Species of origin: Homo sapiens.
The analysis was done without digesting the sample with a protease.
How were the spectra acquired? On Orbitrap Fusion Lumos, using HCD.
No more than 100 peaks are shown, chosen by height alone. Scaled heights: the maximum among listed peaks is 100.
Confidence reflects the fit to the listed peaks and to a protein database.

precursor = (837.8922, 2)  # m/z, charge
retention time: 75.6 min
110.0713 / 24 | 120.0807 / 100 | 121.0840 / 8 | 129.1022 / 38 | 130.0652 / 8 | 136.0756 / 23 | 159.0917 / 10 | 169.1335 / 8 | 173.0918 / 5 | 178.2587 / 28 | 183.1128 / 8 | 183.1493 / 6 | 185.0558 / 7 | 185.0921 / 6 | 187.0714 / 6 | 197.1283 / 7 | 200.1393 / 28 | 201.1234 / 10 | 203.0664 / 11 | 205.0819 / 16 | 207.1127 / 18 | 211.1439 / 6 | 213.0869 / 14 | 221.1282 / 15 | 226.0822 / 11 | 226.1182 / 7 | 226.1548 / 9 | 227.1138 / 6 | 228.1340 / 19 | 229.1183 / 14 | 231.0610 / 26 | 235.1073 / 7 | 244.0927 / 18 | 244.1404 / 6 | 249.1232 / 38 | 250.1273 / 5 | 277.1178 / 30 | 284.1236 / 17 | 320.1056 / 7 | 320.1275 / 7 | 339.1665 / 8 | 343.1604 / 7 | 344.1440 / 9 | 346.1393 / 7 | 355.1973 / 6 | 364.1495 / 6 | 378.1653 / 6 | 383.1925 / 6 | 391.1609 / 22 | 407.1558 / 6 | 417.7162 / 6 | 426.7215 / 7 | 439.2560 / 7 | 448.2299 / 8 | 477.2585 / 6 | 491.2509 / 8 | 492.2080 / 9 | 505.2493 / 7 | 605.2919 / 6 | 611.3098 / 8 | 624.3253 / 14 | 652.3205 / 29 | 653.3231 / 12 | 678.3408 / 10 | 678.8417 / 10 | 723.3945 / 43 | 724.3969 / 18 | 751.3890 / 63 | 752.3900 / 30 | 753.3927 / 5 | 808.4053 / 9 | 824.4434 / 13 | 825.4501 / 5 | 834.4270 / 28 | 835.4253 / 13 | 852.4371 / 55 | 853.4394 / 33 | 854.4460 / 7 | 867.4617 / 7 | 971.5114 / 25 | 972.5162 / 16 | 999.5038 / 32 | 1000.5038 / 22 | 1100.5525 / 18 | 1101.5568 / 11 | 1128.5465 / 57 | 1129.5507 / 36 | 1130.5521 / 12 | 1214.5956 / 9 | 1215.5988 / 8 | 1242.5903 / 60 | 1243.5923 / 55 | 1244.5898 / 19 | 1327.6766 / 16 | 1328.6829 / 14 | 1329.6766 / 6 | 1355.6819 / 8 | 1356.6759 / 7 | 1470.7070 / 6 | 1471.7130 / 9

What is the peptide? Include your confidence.
SRGFGFVTFENIDDA [0.99]

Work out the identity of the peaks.
120.08 immonium F, 121.08 immonium F 13C, 187.07 y2-H2O+, 205.08 y2+, 227.11 b2-NH3+, 244.14 b2+, 320.11 y3+, 343.16 internal NID, 344.14 internal IDD, 378.17 internal TFE, 391.16 internal FEN, 417.72 b8-H2O++, 426.72 b8++, 448.23 b4+, 477.26 a5+, 491.25 b9-H2O++, 492.21 internal TFEN, 505.25 b5+, 624.33 a6+, 652.32 b6+, 653.32 b6+ 13C, 678.34 b12++, 678.84 b12++ 13C, 723.39 a7+, 724.40 a7+ 13C, 751.39 b7+, 752.39 b7+ 13C, 753.39 b7+ 13C2, 824.44 a8+, 825.45 a8+ 13C, 834.43 b8-H2O+, 835.43 b8-H2O+ 13C, 852.44 b8+, 853.44 b8+ 13C, 854.45 b8+ 13C2, 971.51 a9+, 972.52 a9+ 13C, 999.50 b9+, 1000.50 b9+ 13C, 1100.55 a10+, 1101.56 a10+ 13C, 1128.55 b10+, 1129.55 b10+ 13C, 1130.55 b10+ 13C2, 1214.60 a11+, 1215.60 a11+ 13C, 1242.59 b11+, 1243.59 b11+ 13C, 1244.59 b11+ 13C2, 1327.68 a12+, 1328.68 a12+ 13C, 1329.68 a12+ 13C2, 1355.68 b12+, 1356.68 b12+ 13C, 1470.71 b13+, 1471.71 b13+ 13C

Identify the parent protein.
Cold-inducible RNA-binding protein (CIRBP, Q14011), residues 46 to 60.

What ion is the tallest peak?
The peak at m/z 120.0807 is immonium F: the immonium ion of phenylalanine.

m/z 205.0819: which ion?
The ion observed at m/z 205.0819 is y2+. It represents the last 2 residues (DA), charge 1+.

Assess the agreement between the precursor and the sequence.
From the calculated m/z, 837.8916, an error of +0.8 ppm follows.